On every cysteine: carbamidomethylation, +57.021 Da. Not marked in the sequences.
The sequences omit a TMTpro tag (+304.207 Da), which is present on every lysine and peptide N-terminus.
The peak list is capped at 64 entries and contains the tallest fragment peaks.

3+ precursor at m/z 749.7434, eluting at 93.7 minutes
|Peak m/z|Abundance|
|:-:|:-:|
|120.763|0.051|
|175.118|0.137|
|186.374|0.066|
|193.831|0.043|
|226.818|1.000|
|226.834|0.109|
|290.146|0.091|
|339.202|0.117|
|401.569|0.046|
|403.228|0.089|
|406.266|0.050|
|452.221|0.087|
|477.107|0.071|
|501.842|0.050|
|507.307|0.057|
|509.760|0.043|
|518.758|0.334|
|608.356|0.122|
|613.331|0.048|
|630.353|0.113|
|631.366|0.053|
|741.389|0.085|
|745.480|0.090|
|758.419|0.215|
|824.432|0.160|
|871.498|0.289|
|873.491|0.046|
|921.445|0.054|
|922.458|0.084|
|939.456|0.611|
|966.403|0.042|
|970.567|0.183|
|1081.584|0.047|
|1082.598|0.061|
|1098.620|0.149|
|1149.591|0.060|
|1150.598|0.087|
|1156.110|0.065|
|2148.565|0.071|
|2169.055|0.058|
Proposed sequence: TTTTDDPLQVLQQVLDR
How sure: very high
Modifications: only the fixed ones; Molecular formula: C90[13C]7H164N24[15N]2O34; Precursor error: +0.2 ppm; Bond coverage: 13 of 16; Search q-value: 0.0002; Order taken from the database: T4-D5, P7-L8, Q13-V14
Peak labels: 175.118 y_1, 290.146 y_2, 339.202 int PLQ, 403.228 y_3, 406.266 b_1, 507.307 b_2, 608.356 b_3, 613.331 y_5-NH3, 630.353 y_5, 741.389 y_6-NH3, 758.419 y_6, 824.432 b_5, 871.498 y_7, 921.445 b_6-H2O, 939.456 b_6, 970.567 y_8, 1081.584 y_9-NH3, 1098.620 y_9, 1149.591 b_8

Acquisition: Proteins were proteolysed with trypsin. Mass spectrometer: Orbitrap Fusion Lumos.